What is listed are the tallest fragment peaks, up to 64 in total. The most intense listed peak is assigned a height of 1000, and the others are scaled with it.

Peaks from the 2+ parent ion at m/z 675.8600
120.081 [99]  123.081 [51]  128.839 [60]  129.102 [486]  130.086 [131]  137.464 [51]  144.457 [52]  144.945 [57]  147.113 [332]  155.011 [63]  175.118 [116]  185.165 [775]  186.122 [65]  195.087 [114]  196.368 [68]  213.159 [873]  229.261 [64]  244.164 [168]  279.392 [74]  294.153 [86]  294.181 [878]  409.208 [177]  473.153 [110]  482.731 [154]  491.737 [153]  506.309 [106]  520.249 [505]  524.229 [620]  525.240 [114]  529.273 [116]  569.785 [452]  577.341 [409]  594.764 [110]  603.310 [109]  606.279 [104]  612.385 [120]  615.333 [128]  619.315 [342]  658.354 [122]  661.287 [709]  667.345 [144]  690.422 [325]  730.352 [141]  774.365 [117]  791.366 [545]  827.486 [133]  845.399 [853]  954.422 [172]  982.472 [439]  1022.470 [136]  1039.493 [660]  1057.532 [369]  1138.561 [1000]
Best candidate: IVVGHAIHN[Deamidated]DFK
Confidence in the match: 99%
Mods: deamidation on N9
Elemental formula: C62H95N17O17
Theoretical neutral mass: 1349.7092 Da
Cleavages seen: 11 of 11
Protein match: Interferon-stimulated 20 kDa exonuclease-like 2 (ISG20L2, Q9H9L3)
Location: 258-269
Taxon: Homo sapiens
Precursor neutral mass: 1349.705 Da
Residues the ladder does not order: none
Labelled peaks: 120.081 = immonium F; 129.102 = y1-H2O+; 130.086 = y1-NH3+; 147.113 = y1+; 185.165 = a2+; 195.087 = internal GH; 213.159 = b2+; 294.153 = internal VGH; 294.181 = y2+; 409.208 = y3+; 482.731 = y8-H2O++; 491.737 = y8++; 506.309 = b5+; 520.249 = y9++; 524.229 = y4+; 529.273 = b10++; 569.785 = y10++; 577.341 = b6+; 619.315 = y11++; 661.287 = y5+; 667.345 = prec-NH3++; 690.422 = b7+; 774.365 = y6+; 827.486 = b8+; 845.399 = y7+; 982.472 = y8+; 1022.470 = y9-NH3+; 1039.493 = y9+; 1057.532 = b10+; 1138.561 = y10+

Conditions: Organism: Homo sapiens. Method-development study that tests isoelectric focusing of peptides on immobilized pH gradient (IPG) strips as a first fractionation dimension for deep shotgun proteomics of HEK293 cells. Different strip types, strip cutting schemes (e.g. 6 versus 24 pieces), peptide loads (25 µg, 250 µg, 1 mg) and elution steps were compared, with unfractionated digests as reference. Recorded for this sample: run type: fraction series; strain: HEK293; material: cells; fraction: 17. Peptides were produced with trypsin as the protease. Note that fragmentation was by HCD.